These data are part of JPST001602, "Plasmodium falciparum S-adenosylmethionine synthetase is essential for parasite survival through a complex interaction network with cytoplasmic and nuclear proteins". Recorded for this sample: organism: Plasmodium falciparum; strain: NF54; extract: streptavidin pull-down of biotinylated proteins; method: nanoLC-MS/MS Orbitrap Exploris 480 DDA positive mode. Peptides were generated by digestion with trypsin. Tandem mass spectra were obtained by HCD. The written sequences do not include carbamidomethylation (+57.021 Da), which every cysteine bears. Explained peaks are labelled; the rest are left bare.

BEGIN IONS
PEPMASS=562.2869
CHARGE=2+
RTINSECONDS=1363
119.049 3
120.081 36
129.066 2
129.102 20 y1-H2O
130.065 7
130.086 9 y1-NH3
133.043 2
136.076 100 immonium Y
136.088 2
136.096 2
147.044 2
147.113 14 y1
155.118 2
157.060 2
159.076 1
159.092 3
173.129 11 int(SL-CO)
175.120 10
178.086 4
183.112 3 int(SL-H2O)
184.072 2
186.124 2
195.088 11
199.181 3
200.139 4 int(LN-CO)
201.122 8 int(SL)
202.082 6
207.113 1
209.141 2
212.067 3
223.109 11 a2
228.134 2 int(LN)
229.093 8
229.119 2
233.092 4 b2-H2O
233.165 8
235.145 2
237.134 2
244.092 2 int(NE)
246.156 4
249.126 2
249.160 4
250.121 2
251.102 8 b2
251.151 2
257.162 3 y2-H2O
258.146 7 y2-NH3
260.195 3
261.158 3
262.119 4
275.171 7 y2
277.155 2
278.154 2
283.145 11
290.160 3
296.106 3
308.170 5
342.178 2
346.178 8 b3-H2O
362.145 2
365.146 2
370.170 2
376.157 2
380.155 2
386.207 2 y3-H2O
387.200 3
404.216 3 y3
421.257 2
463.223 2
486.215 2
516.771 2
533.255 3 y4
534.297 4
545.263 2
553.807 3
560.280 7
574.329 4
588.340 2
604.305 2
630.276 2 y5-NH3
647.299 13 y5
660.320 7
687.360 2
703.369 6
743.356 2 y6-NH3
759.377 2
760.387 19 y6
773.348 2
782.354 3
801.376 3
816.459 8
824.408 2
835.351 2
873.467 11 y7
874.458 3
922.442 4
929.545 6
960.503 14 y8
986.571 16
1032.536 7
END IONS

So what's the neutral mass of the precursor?
Using (m/z − 1.00728) × 2, the mass is 1122.559 Da.

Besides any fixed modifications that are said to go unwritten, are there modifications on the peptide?
Nope.

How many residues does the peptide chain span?
9 residues long.

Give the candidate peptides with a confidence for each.
YSLLNEEQK
How sure: confident

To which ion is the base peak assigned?
m/z 136.076 represents immonium Y, namely the immonium ion of tyrosine.

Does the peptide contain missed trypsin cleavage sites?
Missed sites: 0.

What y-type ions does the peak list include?
y1, y2, y3, y4, y5, y6, y7 and y8.

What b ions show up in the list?
b2.